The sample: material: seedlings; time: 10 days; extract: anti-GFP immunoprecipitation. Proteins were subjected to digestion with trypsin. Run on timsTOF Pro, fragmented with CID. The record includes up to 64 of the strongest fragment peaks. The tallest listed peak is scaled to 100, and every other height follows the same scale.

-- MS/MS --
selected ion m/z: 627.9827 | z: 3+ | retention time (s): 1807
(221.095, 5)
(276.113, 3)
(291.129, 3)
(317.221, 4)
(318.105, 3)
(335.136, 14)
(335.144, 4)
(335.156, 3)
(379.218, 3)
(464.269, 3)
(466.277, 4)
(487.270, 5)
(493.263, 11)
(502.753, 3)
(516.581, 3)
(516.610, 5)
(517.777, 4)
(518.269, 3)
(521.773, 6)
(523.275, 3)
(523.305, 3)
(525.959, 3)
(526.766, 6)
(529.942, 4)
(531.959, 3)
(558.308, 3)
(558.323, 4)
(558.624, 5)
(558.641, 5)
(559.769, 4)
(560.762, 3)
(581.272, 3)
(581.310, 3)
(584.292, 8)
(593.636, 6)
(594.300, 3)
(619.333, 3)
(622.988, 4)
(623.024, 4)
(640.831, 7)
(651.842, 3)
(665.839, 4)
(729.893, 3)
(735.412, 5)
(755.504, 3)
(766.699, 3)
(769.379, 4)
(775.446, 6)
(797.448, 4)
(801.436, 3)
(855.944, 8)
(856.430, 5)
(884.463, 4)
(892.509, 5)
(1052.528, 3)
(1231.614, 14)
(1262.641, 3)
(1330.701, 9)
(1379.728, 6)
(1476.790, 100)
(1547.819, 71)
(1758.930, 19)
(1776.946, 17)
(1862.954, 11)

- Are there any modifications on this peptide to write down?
  Yes, the following: carbamidomethylation on C9.

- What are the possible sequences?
  NGYAPVLDC(+57.02)HTSHIAVK
Certainty: 99%
Alternatives: none in contention

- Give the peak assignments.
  {"int(GY)": 221.095, "y3": 317.221, "b3-NH3": 318.105, "b3": 335.136, "y14³⁺": 516.610, "y9-H2O²⁺": 517.777, "y9-NH3²⁺": 518.269, "y9²⁺": 526.766, "y10²⁺": 584.292, "y11²⁺": 640.831, "y13-H2O²⁺": 729.893, "y15²⁺": 855.944, "y16²⁺": 884.463, "y8": 892.509, "y9": 1052.528, "y11-H2O": 1262.641, "y12": 1379.728, "y13": 1476.790, "y14": 1547.819}